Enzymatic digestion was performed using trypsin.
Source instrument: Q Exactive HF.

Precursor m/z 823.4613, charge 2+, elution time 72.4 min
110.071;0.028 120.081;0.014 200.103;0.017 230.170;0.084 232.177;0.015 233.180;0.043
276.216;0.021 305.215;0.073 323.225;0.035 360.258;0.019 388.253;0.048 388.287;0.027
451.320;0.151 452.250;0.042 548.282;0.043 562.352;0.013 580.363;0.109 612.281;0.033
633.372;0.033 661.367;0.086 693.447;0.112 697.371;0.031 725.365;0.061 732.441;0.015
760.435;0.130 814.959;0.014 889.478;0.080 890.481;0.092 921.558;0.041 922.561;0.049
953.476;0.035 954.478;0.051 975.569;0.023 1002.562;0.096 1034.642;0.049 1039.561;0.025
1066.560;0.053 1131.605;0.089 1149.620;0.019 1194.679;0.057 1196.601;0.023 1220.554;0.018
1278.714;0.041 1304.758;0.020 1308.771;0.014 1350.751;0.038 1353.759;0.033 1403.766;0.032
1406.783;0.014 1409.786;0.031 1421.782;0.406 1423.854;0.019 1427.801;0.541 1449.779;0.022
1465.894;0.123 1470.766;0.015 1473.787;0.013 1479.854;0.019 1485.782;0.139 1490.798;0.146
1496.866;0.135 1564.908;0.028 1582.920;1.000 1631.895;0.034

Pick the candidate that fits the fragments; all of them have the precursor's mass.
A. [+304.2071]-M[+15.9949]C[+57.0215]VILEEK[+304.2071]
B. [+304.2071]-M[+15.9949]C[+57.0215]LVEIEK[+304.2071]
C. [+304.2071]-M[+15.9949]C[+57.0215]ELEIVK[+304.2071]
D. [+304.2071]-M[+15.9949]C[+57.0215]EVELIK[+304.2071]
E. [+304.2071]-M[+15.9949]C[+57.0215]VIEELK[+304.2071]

Candidate B.

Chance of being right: 99%
Ions assigned: 305.215: cleaved tag, 451.320: y_1, 452.250: b_1, 548.282: b_2-CH4SO, 562.352: y_2-H2O, 580.363: y_2, 612.281: b_2, 661.367: b_3-CH4SO, 693.447: y_3, 697.371: a_3, 725.365: b_3, 760.435: b_4-CH4SO, 889.478: b_5-CH4SO, 921.558: y_5, 953.476: b_5, 1002.562: b_6-CH4SO, 1034.642: y_6, 1066.560: b_6, 1131.605: b_7-CH4SO, 1194.679: y_7